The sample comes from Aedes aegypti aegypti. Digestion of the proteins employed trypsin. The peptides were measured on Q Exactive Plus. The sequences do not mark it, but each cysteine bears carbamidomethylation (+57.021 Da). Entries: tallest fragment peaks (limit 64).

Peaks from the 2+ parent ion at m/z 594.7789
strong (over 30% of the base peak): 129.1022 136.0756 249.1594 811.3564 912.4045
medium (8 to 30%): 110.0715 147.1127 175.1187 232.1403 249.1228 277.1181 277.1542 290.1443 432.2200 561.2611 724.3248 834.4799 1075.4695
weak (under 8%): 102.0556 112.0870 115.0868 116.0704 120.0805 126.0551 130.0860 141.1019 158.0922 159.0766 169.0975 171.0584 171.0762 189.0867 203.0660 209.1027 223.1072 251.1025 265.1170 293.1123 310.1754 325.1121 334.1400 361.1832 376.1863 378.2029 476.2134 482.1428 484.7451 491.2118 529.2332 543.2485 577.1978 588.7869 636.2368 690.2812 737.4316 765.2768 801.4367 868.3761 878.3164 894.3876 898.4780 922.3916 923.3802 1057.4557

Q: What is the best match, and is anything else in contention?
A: LYTSYEAEGR (prob. 99%)

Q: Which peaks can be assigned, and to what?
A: {"102.06": "imm E", "112.09": "imm R-NH3", "136.08": "imm Y", "158.09": "y1-NH3", "171.08": "internal TS-H2O", "175.12": "y1", "189.09": "internal TS", "223.11": "internal SY-CO", "232.14": "y2", "249.16": "a2", "251.10": "internal SY", "265.12": "internal YT", "277.15": "b2", "293.11": "internal YE", "361.18": "y3", "378.20": "b3", "432.22": "y4", "529.23": "y9-H2O++", "543.25": "y5-H2O", "561.26": "y5", "724.32": "y6", "811.36": "y7", "894.39": "y8-H2O", "912.40": "y8", "1057.46": "y9-H2O", "1075.47": "y9"}

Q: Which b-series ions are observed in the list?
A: b2 and b3.

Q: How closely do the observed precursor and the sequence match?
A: The computed m/z is 594.7802; the error is therefore -2.2 ppm.

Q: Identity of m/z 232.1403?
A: m/z 232.1403 is due to y2, that is, the last 2 residues (GR), charge 1+.

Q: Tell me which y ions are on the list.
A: y1, y2, y3, y4, y5, y6, y7, y8 and y9.